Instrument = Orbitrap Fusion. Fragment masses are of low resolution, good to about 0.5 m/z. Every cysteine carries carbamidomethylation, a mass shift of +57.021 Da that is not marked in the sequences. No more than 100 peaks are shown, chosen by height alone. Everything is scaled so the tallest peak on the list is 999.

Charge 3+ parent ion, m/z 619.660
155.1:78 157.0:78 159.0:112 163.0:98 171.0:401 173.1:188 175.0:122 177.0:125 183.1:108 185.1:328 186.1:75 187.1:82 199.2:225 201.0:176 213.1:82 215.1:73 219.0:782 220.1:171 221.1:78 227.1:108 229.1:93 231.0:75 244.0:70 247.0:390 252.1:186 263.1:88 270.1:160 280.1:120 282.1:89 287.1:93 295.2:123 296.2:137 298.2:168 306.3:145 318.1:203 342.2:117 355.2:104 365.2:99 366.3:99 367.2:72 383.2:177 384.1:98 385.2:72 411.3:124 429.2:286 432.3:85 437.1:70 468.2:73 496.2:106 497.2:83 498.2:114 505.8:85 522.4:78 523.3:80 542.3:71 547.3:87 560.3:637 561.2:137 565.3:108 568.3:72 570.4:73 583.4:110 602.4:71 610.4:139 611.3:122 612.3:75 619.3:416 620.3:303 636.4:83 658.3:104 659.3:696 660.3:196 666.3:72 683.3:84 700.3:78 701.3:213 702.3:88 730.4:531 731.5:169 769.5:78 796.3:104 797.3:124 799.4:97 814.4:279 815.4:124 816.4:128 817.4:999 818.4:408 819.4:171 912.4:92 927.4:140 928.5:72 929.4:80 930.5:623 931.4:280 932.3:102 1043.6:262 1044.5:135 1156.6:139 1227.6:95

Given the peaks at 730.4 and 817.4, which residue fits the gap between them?
Difference 87.0, in line with serine (S) (residue mass 87.0).

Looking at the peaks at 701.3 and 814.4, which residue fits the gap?
The interval measures 113.1 and matches leucine or isoleucine (L/I), residue mass 113.1.

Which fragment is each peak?
185.1 y1+ +R[Label:13C(6)15N(4)]
298.2 y2+ +L
429.2 y3+ +M
215.1 y3++
560.3 y4+ +M
659.3 y5+ +V
730.4 y6+ +A
817.4 y7+ +S
930.5 y8+ +L
1043.6 y9+ +L
522.4 y9++
1156.6 y10+ +L
1227.6 y11+ +A
247.0 b2+ +DM
318.1 b3+ +A
701.3 b7+
814.4 b8+ +L
927.4 b9+ +L
542.3 y4-H2O+
799.4 y7-H2O+
229.1 b2-H2O+
683.3 b7-H2O+
796.3 b8-H2O+
219.0 a2+
561.2 y4+ M+1
660.3 y5+ M+1
702.3 b7+ M+1
731.5 y6+ M+1
815.4 b8+ M+1
818.4 y7+ M+1
928.5 b9+ M+1
931.4 y8+ M+1
1044.5 y9+ M+1

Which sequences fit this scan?
DMANPTALLLSAVMMLR[Label:13C(6)15N(4)] (prob. 0.99)

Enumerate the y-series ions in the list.
y1, y2, y3, y4, y5, y6, y7, y8, y9, y10 and y11.

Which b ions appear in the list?
b2, b3, b7, b8 and b9.

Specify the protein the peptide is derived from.
Isocitrate dehydrogenase [NAD] subunit alpha, mitochondrial (IDH3A, P50213), residues 300 to 316.